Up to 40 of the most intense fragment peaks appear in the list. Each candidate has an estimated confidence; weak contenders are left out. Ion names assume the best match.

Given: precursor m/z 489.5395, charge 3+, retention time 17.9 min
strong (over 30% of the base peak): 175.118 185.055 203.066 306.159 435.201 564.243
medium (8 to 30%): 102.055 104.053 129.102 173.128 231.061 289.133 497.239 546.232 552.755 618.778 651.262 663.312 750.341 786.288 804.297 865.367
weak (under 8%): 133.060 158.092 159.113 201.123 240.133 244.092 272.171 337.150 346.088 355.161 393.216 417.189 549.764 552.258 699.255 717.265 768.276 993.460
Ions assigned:
- 102.055: immonium E
- 104.053: immonium M
- 158.092: y(1)-NH3
- 175.118: y(1)
- 203.066: a(2)
- 231.061: b(2)
- 244.092: internal-DQ
- 289.133: y(2)-NH3
- 306.159: y(2)
- 346.088: b(3)
- 417.189: y(3)-H2O
- 435.201: y(3)
- 497.239: y(8)++
- 546.232: y(4)-H2O
- 552.258: y(9)-H2O++
- 552.755: y(9)-NH3++
- 564.243: y(4)
- 618.778: y(10)++
- 663.312: y(5)
- 699.255: b(6)-H2O
- 717.265: b(6)
- 750.341: y(6)
- 786.288: b(7)-H2O
- 804.297: b(7)
- 865.367: y(7)
- 993.460: y(8)
Peptide matches:
1) DDDQKDSVEEMR [very high]
Modifications: none
Elemental formula: C56H91N17O27S
Monoisotopic mass: 1465.5991 Da
Matched intensity: 77%
Bond coverage: 10 of 11

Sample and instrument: Organism: Homo sapiens. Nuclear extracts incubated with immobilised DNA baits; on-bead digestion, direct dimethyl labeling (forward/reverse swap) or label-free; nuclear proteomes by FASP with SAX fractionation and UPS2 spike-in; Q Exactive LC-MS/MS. Conditions of this sample: strain: K562; treatment: none (nuclear proteome); extract: nuclear extract, FASP digest; method: label-free, SAX fractionation; fraction: SAX pH 3. The proteins underwent trypsin digestion. Fragmentation = HCD.